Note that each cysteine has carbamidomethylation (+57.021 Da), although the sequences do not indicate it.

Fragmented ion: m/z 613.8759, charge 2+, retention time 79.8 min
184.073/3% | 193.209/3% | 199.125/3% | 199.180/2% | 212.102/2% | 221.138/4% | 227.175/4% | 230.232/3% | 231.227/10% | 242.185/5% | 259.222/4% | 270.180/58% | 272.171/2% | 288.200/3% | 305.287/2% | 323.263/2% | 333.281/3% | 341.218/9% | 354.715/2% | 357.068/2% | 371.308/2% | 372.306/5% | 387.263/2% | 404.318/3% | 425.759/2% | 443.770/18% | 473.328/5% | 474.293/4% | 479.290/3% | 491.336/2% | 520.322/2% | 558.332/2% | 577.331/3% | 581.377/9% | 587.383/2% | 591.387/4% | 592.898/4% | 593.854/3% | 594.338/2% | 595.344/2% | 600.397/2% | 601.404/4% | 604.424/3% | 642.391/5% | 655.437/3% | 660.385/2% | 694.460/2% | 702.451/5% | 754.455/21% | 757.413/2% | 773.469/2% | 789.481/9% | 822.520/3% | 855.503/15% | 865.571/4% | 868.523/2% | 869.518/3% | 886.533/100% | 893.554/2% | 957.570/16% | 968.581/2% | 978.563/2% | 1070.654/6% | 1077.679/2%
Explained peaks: 288.200 [y2]; 601.404 [y5]; 702.451 [y6]; 789.481 [y7]; 886.533 [y8]; 443.770 [y8^2]; 957.570 [y9]; 479.290 [y9^2]; 1070.654 [y10]; 270.180 [b2]; 341.218 [b3]; 868.523 [y8-H2O]; 242.185 [a2]; 199.180 [int LL-CO]; 227.175 [int LL]
Hits:
  [Carbamyl]-LLAPSTSLLLR: high, 99%
Theoretical neutral mass: 1225.7394 Da; Precursor mass error: -1.8 ppm; Matched intensity: 58%; Neutral mass: 1225.737 Da

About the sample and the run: Species sampled: Homo sapiens. The sample: strain: BT-474; material: cultured breast cancer cells; extract: full proteome, hydrophilic strong anion exchange fractionation; fraction: 1. The digesting enzyme was trypsin. Acquired with HCD fragmentation.